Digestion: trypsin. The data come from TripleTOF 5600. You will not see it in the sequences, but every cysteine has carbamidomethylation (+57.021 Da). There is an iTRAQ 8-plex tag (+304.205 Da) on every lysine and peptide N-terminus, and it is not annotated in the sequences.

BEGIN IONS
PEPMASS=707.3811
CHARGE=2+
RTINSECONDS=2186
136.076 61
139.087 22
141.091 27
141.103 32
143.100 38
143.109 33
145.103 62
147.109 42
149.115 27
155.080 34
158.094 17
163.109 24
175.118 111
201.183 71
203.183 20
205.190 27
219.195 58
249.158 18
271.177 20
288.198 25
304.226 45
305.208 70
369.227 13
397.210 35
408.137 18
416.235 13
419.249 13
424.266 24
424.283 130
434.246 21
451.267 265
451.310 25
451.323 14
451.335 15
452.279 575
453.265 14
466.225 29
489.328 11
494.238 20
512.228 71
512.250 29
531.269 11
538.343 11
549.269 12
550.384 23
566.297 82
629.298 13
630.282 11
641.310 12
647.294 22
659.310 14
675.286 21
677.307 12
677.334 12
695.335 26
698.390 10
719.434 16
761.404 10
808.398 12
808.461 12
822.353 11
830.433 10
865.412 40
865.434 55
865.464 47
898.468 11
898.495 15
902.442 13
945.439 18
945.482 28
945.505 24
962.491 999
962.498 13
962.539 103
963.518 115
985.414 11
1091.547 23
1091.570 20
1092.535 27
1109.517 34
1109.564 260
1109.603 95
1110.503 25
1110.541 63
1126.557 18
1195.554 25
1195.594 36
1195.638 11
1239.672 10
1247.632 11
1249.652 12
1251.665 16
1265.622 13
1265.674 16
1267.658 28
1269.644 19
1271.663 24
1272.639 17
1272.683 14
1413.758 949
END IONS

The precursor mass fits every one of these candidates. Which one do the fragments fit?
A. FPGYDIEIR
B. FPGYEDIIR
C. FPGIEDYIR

C
b and y ions with a match: 7 for A, 8 for B and 12 for C.

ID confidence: almost certain
Fragment matches: 962.491 [y8]; 1413.758 [precursor]; 452.279 [b1]; 451.267 [y3]; 424.283 [a1]; 963.518 [b6]; 175.118 [y1]; 566.297 [y4]; 136.076 [imm Y]; 865.434 [y7]; 155.080 [internal PG]; 945.482 [y8-NH3]; 695.335 [y5]; 288.198 [y2]; 945.505 [b6-H2O]; 434.246 [y3-NH3]; 271.177 [y2-NH3]; 408.137 [internal EDY]; 1126.557 [b7]; 158.094 [y1-NH3]; 719.434 [b4]; 677.334 [y5-H2O]; 549.269 [y4-NH3]; 1239.672 [b8]; 698.390 [precursor-H2O++]